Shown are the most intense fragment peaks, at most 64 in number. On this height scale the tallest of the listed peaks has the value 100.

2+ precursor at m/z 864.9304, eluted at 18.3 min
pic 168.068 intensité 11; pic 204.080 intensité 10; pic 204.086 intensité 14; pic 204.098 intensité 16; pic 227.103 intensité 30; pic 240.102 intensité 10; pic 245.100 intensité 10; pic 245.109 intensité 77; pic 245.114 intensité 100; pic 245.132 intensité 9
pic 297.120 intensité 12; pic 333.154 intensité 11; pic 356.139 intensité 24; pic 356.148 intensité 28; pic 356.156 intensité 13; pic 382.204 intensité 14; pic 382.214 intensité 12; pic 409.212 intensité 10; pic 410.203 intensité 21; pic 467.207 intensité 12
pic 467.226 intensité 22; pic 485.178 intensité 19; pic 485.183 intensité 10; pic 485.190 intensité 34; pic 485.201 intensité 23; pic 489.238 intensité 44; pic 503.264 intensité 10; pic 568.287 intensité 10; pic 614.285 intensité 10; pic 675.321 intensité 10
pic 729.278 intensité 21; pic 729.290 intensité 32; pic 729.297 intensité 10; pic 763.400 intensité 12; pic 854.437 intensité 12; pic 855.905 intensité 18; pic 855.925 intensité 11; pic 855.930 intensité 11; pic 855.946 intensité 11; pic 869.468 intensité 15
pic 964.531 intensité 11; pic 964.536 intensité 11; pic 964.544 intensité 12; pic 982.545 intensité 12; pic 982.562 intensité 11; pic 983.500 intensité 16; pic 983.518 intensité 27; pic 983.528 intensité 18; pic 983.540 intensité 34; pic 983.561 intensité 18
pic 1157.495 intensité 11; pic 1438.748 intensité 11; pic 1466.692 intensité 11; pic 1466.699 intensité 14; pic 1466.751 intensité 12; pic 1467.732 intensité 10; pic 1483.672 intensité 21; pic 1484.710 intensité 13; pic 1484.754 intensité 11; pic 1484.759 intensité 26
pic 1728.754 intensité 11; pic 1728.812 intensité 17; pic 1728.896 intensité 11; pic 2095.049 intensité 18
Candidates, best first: {"QQGLGFQKLPEEEPE": "60%", "another sequence or form": "40%"}
Marked peaks:
mz,ion
245.114,y2
729.297,y6
1484.754,b13
227.103,y2-18
356.148,y3-18
485.190,y4-18
240.102,b2-17
297.120,b3-17
409.212,b4-18
410.203,b4-17
467.226,b5-17
614.285,b6-17
869.468,b8-18
982.545,b9-18
983.528,b9-17
1466.751,b13-18
1467.732,b13-17
855.925,precursor-18^2
333.154,int GFQ

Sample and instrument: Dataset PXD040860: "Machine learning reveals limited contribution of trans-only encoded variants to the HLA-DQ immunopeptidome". The origin of the sample is Homo sapiens. Recorded for this sample: run type: fraction series; strain: IHW09084; material: HLA-homozygous B lymphoblastoid cells; medium: RPMI with 15% fetal bovine serum and sodium pyruvate; extract: HLA-DQ-bound peptides (SPVL3 antibody affinity eluate); fraction: RP-HPLC fraction 20. No enzymatic digestion preceded the measurement of these peptides. The measurements were made on TripleTOF 5600.